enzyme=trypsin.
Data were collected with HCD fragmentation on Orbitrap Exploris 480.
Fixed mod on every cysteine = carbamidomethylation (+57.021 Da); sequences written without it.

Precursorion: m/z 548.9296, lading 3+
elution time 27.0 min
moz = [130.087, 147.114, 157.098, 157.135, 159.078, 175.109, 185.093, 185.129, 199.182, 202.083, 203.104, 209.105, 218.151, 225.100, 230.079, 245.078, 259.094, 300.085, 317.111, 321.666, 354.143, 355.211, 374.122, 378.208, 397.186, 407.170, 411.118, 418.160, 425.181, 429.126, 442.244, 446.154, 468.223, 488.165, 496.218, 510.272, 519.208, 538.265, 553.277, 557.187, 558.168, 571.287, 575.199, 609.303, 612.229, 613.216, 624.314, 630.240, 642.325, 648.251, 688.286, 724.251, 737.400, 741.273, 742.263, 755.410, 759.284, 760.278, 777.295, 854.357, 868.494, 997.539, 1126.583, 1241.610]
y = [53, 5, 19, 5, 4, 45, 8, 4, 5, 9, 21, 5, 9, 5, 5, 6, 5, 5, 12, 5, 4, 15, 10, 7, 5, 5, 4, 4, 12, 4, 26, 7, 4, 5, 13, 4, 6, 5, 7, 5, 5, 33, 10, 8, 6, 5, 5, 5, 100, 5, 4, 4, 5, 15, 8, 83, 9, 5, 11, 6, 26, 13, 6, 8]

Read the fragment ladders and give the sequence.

The precursor at m/z 548.9296, charge 3+, has a neutral mass of 1643.767 Da.

y ladder, starting at 19.018 for water plus a proton, read from the C-terminus:
y1 147.114: +128.096 = K
y2 218.151: +71.037 = A
y3 355.211: +137.060 = H
y4 442.244: +87.033 = S
y5 571.287: +129.043 = E
y6 642.325: +71.038 = A
y7 755.410: +113.085 = L/I
y8 868.494: +113.084 = L/I
y9 997.539: +129.045 = E
y10 1126.583: +129.044 = E
y11 1241.610: +115.027 = D
MH+ - last y ion: 403.16 = residues left unassigned

The b ladder begins at 1.007 (a proton) and is read from the N-terminus:
b2 203.104: +202.097 = possibly A + M, or T + T (order not shown)
b ion 519.208: +316.104 = residues left unassigned
b ion 648.251: +129.043 = E
b ion 777.295: +129.044 = E

Across the two ladders, b 203.104 to the complement of y 1241.610: 201.07 = possibly N + S (order not shown)

That gives (202.097 Da)(201.07 Da)DEELLAESHAK; these steps do not settle the rest. Mass does not tell L from I, so L stands for either.

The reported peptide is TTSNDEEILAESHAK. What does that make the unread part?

TT weighs 202.095, for the gap of 202.097.
SN weighs 201.075, for the gap of 201.07.
Whole peptide: calculated 1643.764 Da, measured 1643.767.

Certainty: 99%
What each peak is: y6 at 642.325, y7 at 755.410, y1-NH3 at 130.087, a2 at 175.109, y5 at 571.287, y4 at 442.244, y8 at 868.494, b2 at 203.104, y3 at 355.211, y9 at 997.539, internal AESH at 425.181, internal SND at 317.111, b7 at 777.295, internal DEE at 374.122, internal SN at 202.083, b7-H2O at 759.284, y2 at 218.151, b2-H2O at 185.093, y11 at 1241.610, y7++ at 378.208, y5-H2O at 553.277, internal SNDE at 446.154, y10 at 1126.583, b5 at 519.208, internal DE at 245.078, y6-H2O at 624.314, internal SH at 225.100, internal ND at 230.079, b6-H2O at 630.240, internal HA at 209.105, y1 at 147.114, y6++ at 321.666, internal NDEE at 488.165, y7-H2O at 737.400, b6 at 648.251, internal EE at 259.094, internal LA-CO at 157.135, internal TSND at 418.160, internal LA at 185.129, internal ESH at 354.143